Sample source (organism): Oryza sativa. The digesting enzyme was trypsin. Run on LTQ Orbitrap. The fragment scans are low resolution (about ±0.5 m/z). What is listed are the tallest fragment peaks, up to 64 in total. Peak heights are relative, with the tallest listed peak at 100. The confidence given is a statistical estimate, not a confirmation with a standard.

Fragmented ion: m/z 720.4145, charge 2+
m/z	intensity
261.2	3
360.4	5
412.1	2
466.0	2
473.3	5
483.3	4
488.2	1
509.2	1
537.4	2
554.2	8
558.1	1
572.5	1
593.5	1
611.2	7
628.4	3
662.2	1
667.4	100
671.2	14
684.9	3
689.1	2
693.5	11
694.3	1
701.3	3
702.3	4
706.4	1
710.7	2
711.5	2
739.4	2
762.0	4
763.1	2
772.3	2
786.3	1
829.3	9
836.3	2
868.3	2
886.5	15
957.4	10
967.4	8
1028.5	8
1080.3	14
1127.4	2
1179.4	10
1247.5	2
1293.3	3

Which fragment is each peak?
m/z 261.2: y2 +NK
m/z 360.4: y3 +V
m/z 473.3: y4 +I
m/z 701.3: y6 +EV
m/z 829.3: y8 +GA
m/z 886.5: y9 +G
m/z 957.4: y10 +A
m/z 1028.5: y11 +A
m/z 1127.4: y12 +V
m/z 628.4: y13++ +Q
m/z 483.3: b5
m/z 611.2: b7 +AG
m/z 739.4: b9 +GA
m/z 967.4: b11 +EV
m/z 1080.3: b12 +I
m/z 1179.4: b13 +V
m/z 466.0: b5-NH3

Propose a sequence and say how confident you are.
1. LAQVAAGGAEVIVNK: 99%